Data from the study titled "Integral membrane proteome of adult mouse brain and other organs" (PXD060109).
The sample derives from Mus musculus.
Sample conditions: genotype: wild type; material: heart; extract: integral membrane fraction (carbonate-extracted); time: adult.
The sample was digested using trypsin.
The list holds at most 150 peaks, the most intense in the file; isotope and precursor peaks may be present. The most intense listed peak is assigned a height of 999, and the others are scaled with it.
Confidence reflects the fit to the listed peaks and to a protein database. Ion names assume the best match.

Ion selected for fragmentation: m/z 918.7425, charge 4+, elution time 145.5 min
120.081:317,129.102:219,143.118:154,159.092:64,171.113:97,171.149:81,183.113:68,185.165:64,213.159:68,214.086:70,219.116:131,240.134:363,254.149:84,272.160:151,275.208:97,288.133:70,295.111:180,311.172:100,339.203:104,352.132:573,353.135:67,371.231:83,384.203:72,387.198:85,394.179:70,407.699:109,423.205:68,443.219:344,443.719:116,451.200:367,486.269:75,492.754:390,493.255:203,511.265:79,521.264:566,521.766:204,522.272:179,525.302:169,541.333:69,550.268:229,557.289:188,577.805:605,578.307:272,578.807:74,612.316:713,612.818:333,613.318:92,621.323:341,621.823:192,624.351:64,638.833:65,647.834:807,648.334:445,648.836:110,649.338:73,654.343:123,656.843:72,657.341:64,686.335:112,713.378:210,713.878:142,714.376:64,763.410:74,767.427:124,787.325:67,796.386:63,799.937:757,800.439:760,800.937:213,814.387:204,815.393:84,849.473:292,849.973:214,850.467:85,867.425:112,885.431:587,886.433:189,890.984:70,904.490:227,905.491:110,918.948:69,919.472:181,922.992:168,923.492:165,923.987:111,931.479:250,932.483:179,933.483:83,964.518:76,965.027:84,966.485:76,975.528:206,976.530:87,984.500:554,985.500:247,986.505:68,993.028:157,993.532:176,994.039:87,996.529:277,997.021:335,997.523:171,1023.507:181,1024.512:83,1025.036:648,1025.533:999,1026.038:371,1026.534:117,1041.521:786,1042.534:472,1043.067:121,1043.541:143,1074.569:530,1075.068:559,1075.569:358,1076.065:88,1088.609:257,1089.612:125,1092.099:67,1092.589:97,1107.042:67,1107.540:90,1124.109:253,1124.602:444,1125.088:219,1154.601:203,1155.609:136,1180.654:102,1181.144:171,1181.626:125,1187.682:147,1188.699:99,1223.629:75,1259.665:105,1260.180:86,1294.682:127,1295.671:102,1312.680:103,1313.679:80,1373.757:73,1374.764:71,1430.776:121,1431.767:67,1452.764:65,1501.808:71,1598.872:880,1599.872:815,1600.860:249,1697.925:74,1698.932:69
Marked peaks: 275.208 (y2), 525.302 (y4), 654.343 (y5), 767.427 (y6), 904.490 (y7), 975.528 (y8), 1088.609 (y9), 1187.682 (y10), 1373.757 (y11), 1430.776 (y12), 1501.808 (y13), 1598.872 (y14), 799.937 (y14^2), 1697.925 (y15), 849.473 (y15^2), 922.992 (y16^2), 996.529 (y17^2), 1025.036 (y18^2), 1074.569 (y19^2), 1124.109 (y20^2), 1180.654 (y21^2), 1259.665 (y23^2), 557.289 (b6), 686.335 (b7), 814.387 (b8), 885.431 (b9), 984.500 (b10), 1041.521 (b11), 1154.601 (b12), 1312.680 (b14), 129.102 (y1-18), 254.149 (y4-18^2), 890.984 (y16-64^2), 1092.099 (y20-64^2), 796.386 (b8-18), 867.425 (b9-18), 966.485 (b10-18), 1023.507 (b11-18), 1223.629 (b13-18), 1294.682 (b14-18), 171.113 (a2), 272.160 (a3), 185.165 (internal-IV-28), 213.159 (internal-IV), 295.111 (internal-FM[Oxidation]), 352.132 (internal-GFM[Oxidation]), 371.231 (internal-SAIV), 394.179 (internal-FM[Oxidation]V), 451.200 (internal-VGFM[Oxidation]), 511.265 (internal-PAGWV), 624.351 (internal-PAGWVL), 120.081 (imm. F), 159.092 (imm. W), 353.135 (internal-GFM[Oxidation] iso1), 800.439 (y14^2 iso1), 800.937 (y14^2 iso2), 815.393 (b8 iso1), 849.973 (y15^2 iso1), 886.433 (b9 iso1), 905.491 (y7 iso1), 923.492 (y16^2 iso1), 923.987 (y16^2 iso2), 976.530 (y8 iso1), 985.500 (b10 iso1), 986.505 (b10 iso2), 1024.512 (b11-18 iso1), 1025.533 (y18^2 iso1), 1026.038 (y18^2 iso2), 1026.534 (y18^2 iso3), 1075.068 (y19^2 iso1), 1075.569 (y19^2 iso2), 1076.065 (y19^2 iso3), 1089.612 (y9 iso1), 1124.602 (y20^2 iso1), 1155.609 (b12 iso1), 1313.679 (b14 iso1), 1374.764 (y11 iso1), 1431.767 (y12 iso1), 1599.872 (y14 iso1), 1698.932 (y15 iso1)
First choice: TPTSAVEQAVGISAIVVGFM[Oxidation]VPAGWVLAHLESYKK
Confidence: probable
Mods: oxidation on M20; Molecular formula: C169H267N41O48S; Precursor mass error: -0.7 ppm; Explained intensity: 59%; Bond coverage: 26 of 34; Protein: Cytochrome c oxidase subunit 8B, mitochondrial (Cox8b, P48772); Organism: Mus musculus; Stretches of unproven order: T1-V6, S13-A14, S32-Y33